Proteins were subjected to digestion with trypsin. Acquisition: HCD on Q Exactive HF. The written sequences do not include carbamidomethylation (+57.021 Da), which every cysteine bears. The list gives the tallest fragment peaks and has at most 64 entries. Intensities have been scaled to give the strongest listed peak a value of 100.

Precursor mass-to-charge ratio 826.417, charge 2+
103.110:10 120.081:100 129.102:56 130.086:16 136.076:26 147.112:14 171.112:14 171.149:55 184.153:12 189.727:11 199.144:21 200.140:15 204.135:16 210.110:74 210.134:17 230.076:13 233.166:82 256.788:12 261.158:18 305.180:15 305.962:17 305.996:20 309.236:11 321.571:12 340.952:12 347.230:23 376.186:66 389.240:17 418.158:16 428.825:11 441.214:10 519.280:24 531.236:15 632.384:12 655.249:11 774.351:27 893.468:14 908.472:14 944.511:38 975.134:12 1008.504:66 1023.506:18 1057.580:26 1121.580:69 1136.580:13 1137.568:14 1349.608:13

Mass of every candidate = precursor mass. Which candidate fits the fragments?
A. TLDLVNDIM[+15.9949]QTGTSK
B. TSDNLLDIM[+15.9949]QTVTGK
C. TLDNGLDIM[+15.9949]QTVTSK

Option: B; peptide: TSDNLLDIM[+15.9949]QTVTGK.

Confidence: 99%
Assignments: 129.102 y1-H2O; 130.086 y1-NH3; 147.112 y1; 204.135 y2; 305.180 y3; 418.158 b4; 531.236 b5; 893.468 y8; 1008.504 y9; 1057.580 y10-CH4SO; 1121.580 y10